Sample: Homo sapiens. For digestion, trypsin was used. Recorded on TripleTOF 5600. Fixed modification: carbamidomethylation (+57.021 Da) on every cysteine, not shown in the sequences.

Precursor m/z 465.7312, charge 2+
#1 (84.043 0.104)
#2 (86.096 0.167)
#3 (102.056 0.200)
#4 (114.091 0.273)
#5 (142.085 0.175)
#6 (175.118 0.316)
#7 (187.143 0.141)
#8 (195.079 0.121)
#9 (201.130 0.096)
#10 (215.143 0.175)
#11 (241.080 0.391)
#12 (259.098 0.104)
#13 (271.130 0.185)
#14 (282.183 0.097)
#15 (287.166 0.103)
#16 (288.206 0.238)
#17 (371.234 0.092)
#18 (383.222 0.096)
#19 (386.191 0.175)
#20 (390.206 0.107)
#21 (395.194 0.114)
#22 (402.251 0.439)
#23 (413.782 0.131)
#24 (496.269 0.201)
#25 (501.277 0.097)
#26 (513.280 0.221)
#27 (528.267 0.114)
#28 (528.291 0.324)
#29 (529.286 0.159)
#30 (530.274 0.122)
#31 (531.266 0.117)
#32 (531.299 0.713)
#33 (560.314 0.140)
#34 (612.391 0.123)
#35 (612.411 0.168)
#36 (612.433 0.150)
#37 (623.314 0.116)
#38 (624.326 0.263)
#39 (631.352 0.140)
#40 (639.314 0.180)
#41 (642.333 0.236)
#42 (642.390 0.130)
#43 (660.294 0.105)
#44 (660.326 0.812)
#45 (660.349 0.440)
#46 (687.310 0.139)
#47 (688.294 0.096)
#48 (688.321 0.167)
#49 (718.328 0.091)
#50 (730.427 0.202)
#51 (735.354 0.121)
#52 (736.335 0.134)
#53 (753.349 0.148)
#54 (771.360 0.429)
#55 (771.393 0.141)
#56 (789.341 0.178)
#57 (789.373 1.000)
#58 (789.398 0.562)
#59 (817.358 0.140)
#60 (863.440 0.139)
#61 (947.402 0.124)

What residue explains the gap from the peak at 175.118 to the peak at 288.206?
The separation is 113.088, consistent with leucine or isoleucine (L/I) at residue mass 113.084.

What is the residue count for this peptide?
Peptide length = 7 residues.

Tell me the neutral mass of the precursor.
That works out to 929.448 Da: (m/z − 1.00728) × 2.

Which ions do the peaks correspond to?
y1 +R 175.118
y2 +I 288.206
y3 +N 402.251
y4 +E 531.299
y5 +E 660.326
y6 +E 789.373
y6^2 395.194
b1 +[+42.0106]-V 142.085
b2 +E 271.130
y4-H2O 513.280
y5-H2O 642.333
y6-H2O 771.360
y6-H2O^2 386.191
a1 114.091
immonium E-H2O 84.043
immonium L/I 86.096
immonium E 102.056

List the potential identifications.
[+42.0106]-VEEENIR (confidence 0.99)